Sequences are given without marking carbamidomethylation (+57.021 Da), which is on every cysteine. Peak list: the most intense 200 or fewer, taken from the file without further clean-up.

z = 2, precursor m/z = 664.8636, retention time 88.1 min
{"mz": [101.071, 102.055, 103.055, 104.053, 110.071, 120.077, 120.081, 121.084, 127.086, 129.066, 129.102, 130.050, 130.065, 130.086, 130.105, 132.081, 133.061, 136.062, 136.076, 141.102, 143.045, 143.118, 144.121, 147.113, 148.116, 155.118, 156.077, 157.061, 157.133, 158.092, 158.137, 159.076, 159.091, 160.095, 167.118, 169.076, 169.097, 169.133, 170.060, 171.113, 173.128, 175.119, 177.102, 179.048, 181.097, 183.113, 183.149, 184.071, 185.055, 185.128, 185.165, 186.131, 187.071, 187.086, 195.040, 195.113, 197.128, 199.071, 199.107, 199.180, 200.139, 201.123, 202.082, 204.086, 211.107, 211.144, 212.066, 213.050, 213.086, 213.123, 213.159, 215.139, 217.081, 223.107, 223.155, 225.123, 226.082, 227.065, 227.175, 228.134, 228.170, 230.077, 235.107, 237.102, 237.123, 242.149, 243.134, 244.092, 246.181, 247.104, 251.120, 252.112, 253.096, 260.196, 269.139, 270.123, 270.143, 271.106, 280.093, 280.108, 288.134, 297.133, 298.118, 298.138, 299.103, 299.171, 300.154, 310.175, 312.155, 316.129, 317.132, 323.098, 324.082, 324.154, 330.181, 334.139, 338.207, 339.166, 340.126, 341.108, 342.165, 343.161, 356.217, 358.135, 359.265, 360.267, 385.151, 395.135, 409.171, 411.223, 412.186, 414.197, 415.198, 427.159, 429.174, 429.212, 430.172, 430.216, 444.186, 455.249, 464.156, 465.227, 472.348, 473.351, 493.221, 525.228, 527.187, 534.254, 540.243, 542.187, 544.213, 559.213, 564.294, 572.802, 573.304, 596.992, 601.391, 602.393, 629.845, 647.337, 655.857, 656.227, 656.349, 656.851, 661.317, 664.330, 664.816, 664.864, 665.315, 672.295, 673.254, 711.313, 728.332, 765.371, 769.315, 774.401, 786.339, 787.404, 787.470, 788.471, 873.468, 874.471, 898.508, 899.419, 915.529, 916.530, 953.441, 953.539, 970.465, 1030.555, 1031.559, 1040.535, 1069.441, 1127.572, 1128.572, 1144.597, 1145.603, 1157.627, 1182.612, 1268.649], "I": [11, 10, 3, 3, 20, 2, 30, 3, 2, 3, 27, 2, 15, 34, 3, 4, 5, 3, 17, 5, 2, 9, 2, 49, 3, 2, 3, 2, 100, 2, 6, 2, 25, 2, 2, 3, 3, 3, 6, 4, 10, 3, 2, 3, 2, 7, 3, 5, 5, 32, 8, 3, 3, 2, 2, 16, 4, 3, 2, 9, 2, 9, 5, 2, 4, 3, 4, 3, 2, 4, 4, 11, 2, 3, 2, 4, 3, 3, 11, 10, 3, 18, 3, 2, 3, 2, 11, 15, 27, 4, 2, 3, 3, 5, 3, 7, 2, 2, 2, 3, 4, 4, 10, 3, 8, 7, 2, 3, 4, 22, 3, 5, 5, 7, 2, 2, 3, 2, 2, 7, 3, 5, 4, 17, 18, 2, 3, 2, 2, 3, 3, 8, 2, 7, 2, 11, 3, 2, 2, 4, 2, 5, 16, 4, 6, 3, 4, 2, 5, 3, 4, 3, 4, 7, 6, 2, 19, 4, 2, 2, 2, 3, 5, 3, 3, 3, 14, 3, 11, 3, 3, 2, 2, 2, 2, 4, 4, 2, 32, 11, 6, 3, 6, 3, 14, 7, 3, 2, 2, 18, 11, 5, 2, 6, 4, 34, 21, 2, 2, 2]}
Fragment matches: 147.113: y1 +K, 246.181: y2 +V, 359.265: y3 +L, 472.348: y4 +L, 601.391: y5 +E, 787.470: y6 +W, 915.529: y7 +Q, 1030.555: y8 +D, 1144.597: y9 +N, 572.802: y9++, 185.128: b2 +AL, 299.171: b3 +N, 414.197: b4 +D, 728.332: b6 +QW, 970.465: b8 +EL, 1182.612: b10 +LV, 129.102: y1-H2O, 130.086: y1-NH3, 228.170: y2-H2O, 898.508: y7-NH3, 1127.572: y9-NH3, 564.294: y9-NH3++, 167.118: b2-H2O, 525.228: b5-NH3, 711.313: b6-NH3, 953.441: b8-NH3, 157.133: a2, 655.857: precursor-H2O++, 656.349: precursor-NH3++, 664.864: precursor++, 185.165: internal-LV-CO, 199.180: internal-LL-CO, 200.139: internal-LN-CO, 202.082: internal-ND-CO, 213.159: internal-LV, 215.139: internal-EL-CO, 225.123: internal-EL-H2O, 227.175: internal-LL, 228.134: internal-LN, 230.077: internal-ND, 243.134: internal-EL, 244.092: internal-DQ, 288.134: internal-WE-CO, 298.118: internal-WE-H2O, 316.129: internal-WE, 338.207: internal-ELL-H2O, 343.161: internal-LND, 356.217: internal-ELL, 358.135: internal-NDQ, 429.212: internal-WEL, 430.172: internal-DQW, 444.186: internal-QWE, 544.213: internal-NDQW, 559.213: internal-DQWE, 101.071: imm. Q, 102.055: imm. E, 159.091: imm. W, 148.116: y1 M+1, 158.137: a2 M+1, 160.095: imm. W M+1, 186.131: b2 M+1, 317.132: internal-WE M+1, 360.267: y3 M+1, 415.198: b4 M+1, 430.216: internal-WEL M+1, 473.351: y4 M+1, 573.304: y9++ M+1, 602.393: y5 M+1, 656.851: precursor-NH3++ M+1, 788.471: y6 M+1, 916.530: y7 M+1, 1031.559: y8 M+1, 1128.572: y9-NH3 M+1, 1145.603: y9 M+1
Best candidate: ALNDQWELLVK (confidence 99%)
Formula: C61H97N15O18
Theoretical neutral mass: 1327.7136 Da
Mass error: -0.7 ppm
Intensity explained: 61%
Cleavages seen: 9 of 10
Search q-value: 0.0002
Protein: BMA-SPC-1 (Bma-spc-1, A0A0H5S2L4)
Residues: 1592-1602
Measured neutral mass: 1327.713 Da
Order not fixed by the main ion series: A1-L2

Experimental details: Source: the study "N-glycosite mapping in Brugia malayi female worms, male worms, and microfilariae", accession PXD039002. organism=Brugia malayi. Experimental condition: material: microfilariae; time: microfilariae; treatment: PNGase F deglycosylation in 18O water; extract: total tryptic peptides (no enrichment). The peptides result from digestion with trypsin. MS2 spectra: HCD, acquired on Q Exactive.